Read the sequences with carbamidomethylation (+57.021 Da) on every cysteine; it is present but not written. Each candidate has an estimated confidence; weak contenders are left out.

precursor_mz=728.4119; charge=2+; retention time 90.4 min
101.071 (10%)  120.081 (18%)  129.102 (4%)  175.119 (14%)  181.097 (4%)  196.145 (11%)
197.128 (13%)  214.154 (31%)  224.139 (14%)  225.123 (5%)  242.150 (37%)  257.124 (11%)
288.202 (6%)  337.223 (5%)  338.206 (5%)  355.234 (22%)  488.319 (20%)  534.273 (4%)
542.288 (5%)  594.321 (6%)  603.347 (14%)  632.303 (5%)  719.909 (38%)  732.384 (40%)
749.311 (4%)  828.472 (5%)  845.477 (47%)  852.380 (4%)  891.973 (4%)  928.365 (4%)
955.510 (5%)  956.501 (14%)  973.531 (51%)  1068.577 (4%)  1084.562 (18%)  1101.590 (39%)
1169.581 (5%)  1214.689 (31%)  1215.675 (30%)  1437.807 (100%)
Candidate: QLLQQLEDSLLR, probability 99%
Modified residues: none
Elemental formula: C63H110N18O21
Calculated mass: 1454.8093 Da
Error: -0.0 ppm
Share of listed intensity explained: 59%
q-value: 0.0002
Residues the ladder does not order: Q1-L2, S9-L10
Peak annotations: 101.071: a1, 175.119: y1, 214.154: a2, 224.139: b2-H2O, 225.123: b2-NH3, 242.150: b2, 257.124: internal QQ, 288.202: y2, 337.223: b3-H2O, 338.206: b3-NH3, 355.234: b3, 488.319: y4, 542.288: y9-H2O^2, 594.321: b5-NH3, 603.347: y5, 732.384: y6, 845.477: y7, 956.501: y8-NH3, 973.531: y8, 1084.562: y9-NH3, 1101.590: y9

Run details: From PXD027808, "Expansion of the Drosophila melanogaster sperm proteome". Sample origin: Drosophila melanogaster. Sperm in LDS buffer with reducing agent, 1D SDS-PAGE, in-gel trypsin digestion; nano C18 EASY-spray column, 120 min acetonitrile gradient; Q Exactive, data-dependent Top 20 MS/MS. Digested with trypsin. Acquisition instrument: Q Exactive.